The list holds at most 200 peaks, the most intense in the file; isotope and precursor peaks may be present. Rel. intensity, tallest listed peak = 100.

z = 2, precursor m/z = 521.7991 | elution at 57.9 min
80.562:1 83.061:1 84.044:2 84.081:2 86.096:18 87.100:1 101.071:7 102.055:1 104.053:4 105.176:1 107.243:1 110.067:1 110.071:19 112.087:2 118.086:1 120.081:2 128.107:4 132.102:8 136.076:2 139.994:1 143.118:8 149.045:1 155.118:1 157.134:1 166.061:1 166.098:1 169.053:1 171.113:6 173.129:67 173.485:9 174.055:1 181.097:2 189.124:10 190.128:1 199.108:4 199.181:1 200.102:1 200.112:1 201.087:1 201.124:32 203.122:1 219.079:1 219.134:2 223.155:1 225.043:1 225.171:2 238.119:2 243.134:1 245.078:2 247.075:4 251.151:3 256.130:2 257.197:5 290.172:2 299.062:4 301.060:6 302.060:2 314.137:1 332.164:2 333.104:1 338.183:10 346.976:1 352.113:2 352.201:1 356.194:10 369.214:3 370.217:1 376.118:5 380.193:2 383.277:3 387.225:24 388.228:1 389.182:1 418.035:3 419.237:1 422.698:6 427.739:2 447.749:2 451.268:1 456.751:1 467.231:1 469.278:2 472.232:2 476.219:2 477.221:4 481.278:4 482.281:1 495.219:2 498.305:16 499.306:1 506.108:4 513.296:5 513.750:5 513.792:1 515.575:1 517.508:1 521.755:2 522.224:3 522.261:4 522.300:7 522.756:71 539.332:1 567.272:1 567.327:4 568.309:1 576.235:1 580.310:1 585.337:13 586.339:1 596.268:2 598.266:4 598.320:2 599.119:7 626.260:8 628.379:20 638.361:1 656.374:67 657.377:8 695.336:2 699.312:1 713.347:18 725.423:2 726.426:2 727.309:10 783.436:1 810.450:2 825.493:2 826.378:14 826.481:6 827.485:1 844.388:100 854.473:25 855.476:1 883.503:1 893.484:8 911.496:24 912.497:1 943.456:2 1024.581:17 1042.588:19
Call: RILDSAPTGI, 99%
Elemental formula: C45H79N13O15
Calculated monoisotopic mass: 1041.5819 Da
Share of listed intensity explained: 34%
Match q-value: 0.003
From protein: E3 ubiquitin-protein ligase MIB1 (MIB1, Q86YT6)
Residues: 69-78
Protein's organism: Homo sapiens
Neutral mass: 1041.584 Da
Order not fixed by the main ion series: R1-L3
Fragment ions:
y_1 132.102
y_2 189.124
y_3 290.172
y_4 387.225
b_3 383.277
b_4 498.305
b_5 585.337
b_6 656.374
b_8 854.473
b_8²⁺ 427.739
b_9 911.496
y_2-H2O 171.113
y_4-H2O 369.214
b_4-NH3 481.278
b_5-H2O 567.327
b_5-NH3 568.309
b_6-H2O 638.361
b_9-H2O 893.484
a_6 628.379
a_8 826.481
a_9 883.503
parent 1042.588
int SAP-H2O 238.119
int SAP 256.130
immonium L/I 86.096
immonium R-NH3 112.087
immonium L/I+i 87.100
y_2+i 190.128
y_4-H2O+i 370.217
y_4+i 388.228
b_4-NH3+i 482.281
b_4+i 499.306
b_5+i 586.339
b_6+i 657.377
a_8+i 827.485
b_8+i 855.476
b_9+i 912.497
Probably mixed in: TVMDEIHTV, charge 2, m/z 522.76; its peaks: y_1 118.086, b_2 201.124, y_2 219.134, b_3 332.164, y_3 356.194, y_4 469.278, b_5 576.235, y_5 598.320, y_6 713.347, b_7 826.378, y_7 844.388, y_8 943.456

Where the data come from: The biological source of the sample is Homo sapiens. Sample details: run type: fraction series; strain: SK-N-MC expressing HLA-A*02:01; material: cells; health: Ewing sarcoma; treatment: untreated; extract: HLA class I peptides (bb7.2 immunoprecipitation); fraction: 8. There was no protease digestion in this experiment. The spectra were recorded on Orbitrap Fusion.